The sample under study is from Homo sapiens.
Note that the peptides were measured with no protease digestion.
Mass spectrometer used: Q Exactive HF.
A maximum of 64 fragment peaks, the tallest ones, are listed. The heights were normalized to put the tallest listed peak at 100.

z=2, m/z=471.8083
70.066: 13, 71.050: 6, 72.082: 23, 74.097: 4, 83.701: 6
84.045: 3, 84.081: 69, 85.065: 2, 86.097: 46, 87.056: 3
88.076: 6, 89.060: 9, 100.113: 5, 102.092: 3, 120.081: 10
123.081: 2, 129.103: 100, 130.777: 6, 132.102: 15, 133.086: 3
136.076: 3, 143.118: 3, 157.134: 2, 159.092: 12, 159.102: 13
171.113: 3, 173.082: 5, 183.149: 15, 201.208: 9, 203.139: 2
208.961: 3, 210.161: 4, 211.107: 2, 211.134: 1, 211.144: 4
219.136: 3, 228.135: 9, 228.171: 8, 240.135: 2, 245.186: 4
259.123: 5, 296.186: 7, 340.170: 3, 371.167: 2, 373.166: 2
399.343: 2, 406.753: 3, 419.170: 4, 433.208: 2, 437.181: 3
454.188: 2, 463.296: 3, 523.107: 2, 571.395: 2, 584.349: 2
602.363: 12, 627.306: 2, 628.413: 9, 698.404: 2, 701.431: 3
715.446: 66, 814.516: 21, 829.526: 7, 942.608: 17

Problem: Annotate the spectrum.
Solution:
* 132.10 = y1
* 571.40 = y5
* 628.41 = y6
* 715.45 = y7
* 814.52 = y8
* 228.17 = b2
* 210.16 = b2-H2O
* 211.14 = b2-NH3
* 463.30 = precursor-NH3^2
* 942.61 = precursor
* 228.14 = int. GGI
* 72.08 = V immonium
* 84.08 = K-NH3 immonium
* 86.10 = L/I immonium

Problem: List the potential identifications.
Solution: KVSGGILRI [0.98]

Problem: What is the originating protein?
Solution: Egl nine homolog 1 (EGLN1, Q9GZT9), residues 337 to 345.